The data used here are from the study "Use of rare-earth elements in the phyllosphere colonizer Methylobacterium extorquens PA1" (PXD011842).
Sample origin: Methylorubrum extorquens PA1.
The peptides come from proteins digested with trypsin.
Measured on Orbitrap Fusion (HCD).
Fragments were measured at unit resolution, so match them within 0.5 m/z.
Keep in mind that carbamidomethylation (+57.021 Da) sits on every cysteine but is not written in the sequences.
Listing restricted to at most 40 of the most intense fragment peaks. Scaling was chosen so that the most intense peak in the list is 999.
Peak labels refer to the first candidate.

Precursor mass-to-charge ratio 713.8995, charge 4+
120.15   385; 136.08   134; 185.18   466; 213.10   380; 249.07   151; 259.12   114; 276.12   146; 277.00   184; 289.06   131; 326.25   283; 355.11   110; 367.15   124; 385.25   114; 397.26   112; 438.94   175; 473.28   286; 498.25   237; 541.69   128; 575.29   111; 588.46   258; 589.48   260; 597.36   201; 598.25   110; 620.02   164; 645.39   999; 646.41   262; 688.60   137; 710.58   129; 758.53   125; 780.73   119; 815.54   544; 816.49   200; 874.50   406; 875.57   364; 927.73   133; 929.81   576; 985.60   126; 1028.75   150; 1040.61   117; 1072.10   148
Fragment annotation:
ion	m/z
y6	645.39
y19²⁺	929.81
y8	815.54
a2	185.18
b2	213.10
y4	473.28
b3	326.25
y6+i	646.41
y5	588.46
b6	597.36
y8+i	816.49
y19³⁺	620.02
y21²⁺	1028.75
y22²⁺	1072.10
y2	289.06
b7	710.58
y7	758.53
y3-NH3	385.25
a4	397.26
Ranked matches: {"LVLVTAISPTPAGEGKTTTTVGLGDALNR": 0.90}
Chemical formula: C124H214N34O42 | Theoretical neutral mass: 2851.5655 Da | Explained intensity: 59% | Backbone bonds with an ion: 12 of 28 | From protein: Formate--tetrahydrofolate ligase (fhs, A9VZT0) | Position in protein: 56-84 | Species: Methylorubrum extorquens | Neutral mass: 2851.569 Da | Residues the ladder does not order: L1-V2, V4-A6, P9-T10, P11-V21, A26-L27, N28-R29